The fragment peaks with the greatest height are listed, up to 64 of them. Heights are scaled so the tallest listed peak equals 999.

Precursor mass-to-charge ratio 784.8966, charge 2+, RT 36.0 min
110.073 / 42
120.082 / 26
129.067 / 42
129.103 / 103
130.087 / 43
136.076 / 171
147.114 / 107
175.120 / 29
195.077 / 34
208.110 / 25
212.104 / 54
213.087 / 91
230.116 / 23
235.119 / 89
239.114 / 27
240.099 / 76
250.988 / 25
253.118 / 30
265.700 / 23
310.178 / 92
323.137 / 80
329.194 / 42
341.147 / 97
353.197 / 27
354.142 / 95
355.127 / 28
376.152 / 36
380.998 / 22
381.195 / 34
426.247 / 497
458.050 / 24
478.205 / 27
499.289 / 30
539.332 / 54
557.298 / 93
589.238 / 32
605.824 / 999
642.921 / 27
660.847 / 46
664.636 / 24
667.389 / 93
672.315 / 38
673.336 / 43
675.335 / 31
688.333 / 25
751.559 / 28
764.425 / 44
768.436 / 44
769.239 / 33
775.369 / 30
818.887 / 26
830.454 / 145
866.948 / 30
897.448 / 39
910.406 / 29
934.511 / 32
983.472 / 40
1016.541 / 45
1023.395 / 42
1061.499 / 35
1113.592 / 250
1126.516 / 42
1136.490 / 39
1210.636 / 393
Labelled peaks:
175.120	y1
329.194	y3
426.247	y4
539.332	y5
667.389	y6
830.454	y7
1016.541	y8
1113.592	y9
557.298	y9^2
1210.636	y10
605.824	y10^2
230.116	b2
212.104	b2-H2O
213.087	b2-NH3
341.147	b3-H2O
1126.516	b9-NH3
381.195	int. PPW
672.315	int. PPWYQ
136.076	imm(Y)
Best hit: QTQ[+0.9840]PPWYQLPPGR
Match confidence: 0.98
Modified residues: deamidation on Q3
Formula: C73H105N19O20
Precursor mass error: +0.2 ppm
Species: Homo sapiens
Observed mass: 1567.779 Da
Residues the ladder does not order: Q1-T2, P11-G12

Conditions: Species of origin: Homo sapiens. Spectra were acquired by HCD fragmentation.